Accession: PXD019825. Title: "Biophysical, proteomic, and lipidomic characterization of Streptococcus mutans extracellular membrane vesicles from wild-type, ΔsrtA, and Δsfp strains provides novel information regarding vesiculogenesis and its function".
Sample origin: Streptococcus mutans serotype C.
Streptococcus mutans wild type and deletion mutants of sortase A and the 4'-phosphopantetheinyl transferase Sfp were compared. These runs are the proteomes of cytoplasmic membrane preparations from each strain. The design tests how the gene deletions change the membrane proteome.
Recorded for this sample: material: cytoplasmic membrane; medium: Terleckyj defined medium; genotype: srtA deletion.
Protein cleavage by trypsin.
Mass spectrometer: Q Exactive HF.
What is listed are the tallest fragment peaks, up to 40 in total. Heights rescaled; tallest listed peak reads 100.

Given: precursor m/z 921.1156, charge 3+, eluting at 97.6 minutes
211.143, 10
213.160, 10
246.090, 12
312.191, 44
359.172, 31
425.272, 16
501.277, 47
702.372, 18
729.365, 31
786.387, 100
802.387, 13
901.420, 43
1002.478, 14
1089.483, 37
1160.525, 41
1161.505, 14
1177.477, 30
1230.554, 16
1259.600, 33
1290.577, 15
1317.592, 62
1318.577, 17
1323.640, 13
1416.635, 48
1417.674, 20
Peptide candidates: {"NMITGAAQM[Oxidation]DGAILVVASTDGPMPQTR": 0.90}
PTMs: oxidation on M9
Chemical formula: C114H193N33O40S3
Calculated monoisotopic mass: 2760.3245 Da
Mass error: +0.2 ppm
Intensity explained: 60%
Cleavages seen: 12 of 26
Protein match: Elongation factor Tu (tuf, P72483)
Residues: 94-120
Protein's organism: Streptococcus mutans
Order taken from the database: N1-M2, T4-A12, L14-V15, P22-M23, P24-R27
Labelled peaks:
786.387  y7
501.277  y4
901.420  y8
1160.525  y11
1089.483  y10
1259.600  y12
359.172  b3
729.365  y6
1177.477  b12
1290.577  b13
1002.478  y9
246.090  b2
213.160  internal-LV